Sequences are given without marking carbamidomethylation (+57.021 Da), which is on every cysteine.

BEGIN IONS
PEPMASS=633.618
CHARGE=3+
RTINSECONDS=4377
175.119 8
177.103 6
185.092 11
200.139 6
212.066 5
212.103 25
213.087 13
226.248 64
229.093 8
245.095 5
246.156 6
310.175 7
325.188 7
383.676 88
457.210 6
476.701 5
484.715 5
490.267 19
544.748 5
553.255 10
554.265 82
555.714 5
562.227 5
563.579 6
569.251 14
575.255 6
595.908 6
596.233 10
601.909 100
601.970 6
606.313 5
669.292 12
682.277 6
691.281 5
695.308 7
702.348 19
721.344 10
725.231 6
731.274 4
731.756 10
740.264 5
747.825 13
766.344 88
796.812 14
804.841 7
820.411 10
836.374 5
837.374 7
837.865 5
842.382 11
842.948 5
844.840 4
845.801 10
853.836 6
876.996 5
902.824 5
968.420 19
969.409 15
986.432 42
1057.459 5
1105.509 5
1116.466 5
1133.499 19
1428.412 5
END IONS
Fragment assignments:
383.676	y6^2+
766.344	y6
554.265	y4
986.432	b9
702.348	y6-CH4SO
968.420	b9-H2O
490.267	y4-CH4SO
1133.499	b10
969.409	b9-NH3
213.087	int. PD
669.292	y5
185.092	int. PD-CO
842.382	b7
229.093	b2
695.308	b6
310.175	y2
457.210	y3
212.066	b2-NH3
1105.509	a10
245.095	int. PM[+15.9949]
1057.459	y9
1116.466	b10-NH3
484.715	b9-H2O^2+
Proposed peptide: NNTIHDFSGFPDPM[+15.9949]YK
Confidence: 99%
Runners-up: none
Chemical formula: C85H119N21O27S
Share of listed intensity explained: 52%
Backbone bonds with an ion: 9 of 15
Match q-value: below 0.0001

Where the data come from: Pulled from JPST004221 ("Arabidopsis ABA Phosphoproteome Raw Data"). Taxonomy: Arabidopsis thaliana. Experimental condition: strain: Col-0; genotype: wild type; material: root; treatment: abscisic acid (ABA); dose: 50 µM; time: 0 min; extract: phosphopeptide enrichment (HAMMOC). Protease used: trypsin. Instrument: Q Exactive; fragmentation: HCD.